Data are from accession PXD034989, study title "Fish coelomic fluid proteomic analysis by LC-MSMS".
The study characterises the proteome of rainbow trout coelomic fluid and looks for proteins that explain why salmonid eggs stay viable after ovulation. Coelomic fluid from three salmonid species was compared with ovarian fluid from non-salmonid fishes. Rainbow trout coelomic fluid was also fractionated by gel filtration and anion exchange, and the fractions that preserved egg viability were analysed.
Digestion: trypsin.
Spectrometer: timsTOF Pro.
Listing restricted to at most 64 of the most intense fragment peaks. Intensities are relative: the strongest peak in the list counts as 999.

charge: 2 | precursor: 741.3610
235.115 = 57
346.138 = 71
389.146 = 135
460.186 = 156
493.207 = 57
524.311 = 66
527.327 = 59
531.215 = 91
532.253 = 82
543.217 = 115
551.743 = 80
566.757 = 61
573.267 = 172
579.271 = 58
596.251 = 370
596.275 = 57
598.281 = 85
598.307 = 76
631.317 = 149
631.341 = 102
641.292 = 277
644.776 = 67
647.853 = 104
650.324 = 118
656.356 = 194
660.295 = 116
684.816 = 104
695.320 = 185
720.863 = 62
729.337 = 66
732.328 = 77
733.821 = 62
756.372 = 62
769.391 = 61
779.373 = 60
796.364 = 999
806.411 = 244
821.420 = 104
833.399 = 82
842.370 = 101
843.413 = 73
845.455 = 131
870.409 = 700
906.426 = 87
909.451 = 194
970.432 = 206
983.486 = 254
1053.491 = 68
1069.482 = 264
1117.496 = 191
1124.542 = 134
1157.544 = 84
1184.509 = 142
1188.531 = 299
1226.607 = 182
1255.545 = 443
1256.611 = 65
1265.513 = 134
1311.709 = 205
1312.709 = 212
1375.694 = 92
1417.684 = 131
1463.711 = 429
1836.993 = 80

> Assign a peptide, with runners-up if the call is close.
LLADC[Carbamidomethyl]ITVC[Carbamidomethyl]AAM[Oxidation]K
Chance of being right: 99%

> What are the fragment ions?
389.146: internal DC[Carbamidomethyl]I | 460.186: internal LADC[Carbamidomethyl] | 532.253: y5-CH4SO | 573.267: b5 | 596.251: y5 | 684.816: y12^2 | 695.320: y6 | 769.391: b7-H2O | 796.364: y7 | 845.455: y8-CH4SO | 909.451: y8 | 1069.482: y9 | 1184.509: y10 | 1255.545: y11

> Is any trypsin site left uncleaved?
There are none.

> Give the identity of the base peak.
At m/z 796.364: y7, corresponding to the last 7 residues (TVCAAMK), charge 1+.